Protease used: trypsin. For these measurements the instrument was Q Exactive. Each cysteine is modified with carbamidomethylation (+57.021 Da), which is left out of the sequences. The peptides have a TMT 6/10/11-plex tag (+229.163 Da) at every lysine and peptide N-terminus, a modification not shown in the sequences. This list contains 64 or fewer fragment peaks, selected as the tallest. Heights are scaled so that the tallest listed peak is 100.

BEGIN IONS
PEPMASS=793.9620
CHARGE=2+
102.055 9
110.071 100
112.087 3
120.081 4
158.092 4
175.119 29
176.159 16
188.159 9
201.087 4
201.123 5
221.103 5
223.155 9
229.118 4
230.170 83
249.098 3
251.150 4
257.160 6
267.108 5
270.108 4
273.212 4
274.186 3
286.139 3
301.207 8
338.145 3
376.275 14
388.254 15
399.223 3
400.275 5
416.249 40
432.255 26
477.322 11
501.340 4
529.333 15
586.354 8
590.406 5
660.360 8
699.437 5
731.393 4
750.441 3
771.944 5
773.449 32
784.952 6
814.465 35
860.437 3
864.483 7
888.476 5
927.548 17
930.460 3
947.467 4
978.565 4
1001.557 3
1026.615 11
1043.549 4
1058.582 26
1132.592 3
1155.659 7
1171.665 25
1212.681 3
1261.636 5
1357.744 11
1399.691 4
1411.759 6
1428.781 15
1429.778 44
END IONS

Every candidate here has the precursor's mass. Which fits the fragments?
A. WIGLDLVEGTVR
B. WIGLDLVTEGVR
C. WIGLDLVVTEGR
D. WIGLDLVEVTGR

The answer is A, WIGLDLVEGTVR. Matching b and y ions: 18 for A, 15 for B, 14 for C and 16 for D.

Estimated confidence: 0.99
Annotated peaks:
175.12  y1
274.19  y2
432.26  y4
660.36  y6
773.45  y7
888.48  y8
1001.56  y9
1058.58  y10
1171.67  y11
416.25  b1
529.33  b2
586.35  b3
699.44  b4
814.47  b5
927.55  b6
1026.62  b7
1155.66  b8
1212.68  b9
158.09  y1-NH3
257.16  y2-NH3
388.25  a1
501.34  a2
784.95  precursor-H2O++
201.12  TV internal
229.12  LD internal
286.14  GLD internal
399.22  IGLD internal
102.06  imm(E)
112.09  imm(R-NH3)
230.17  tag ion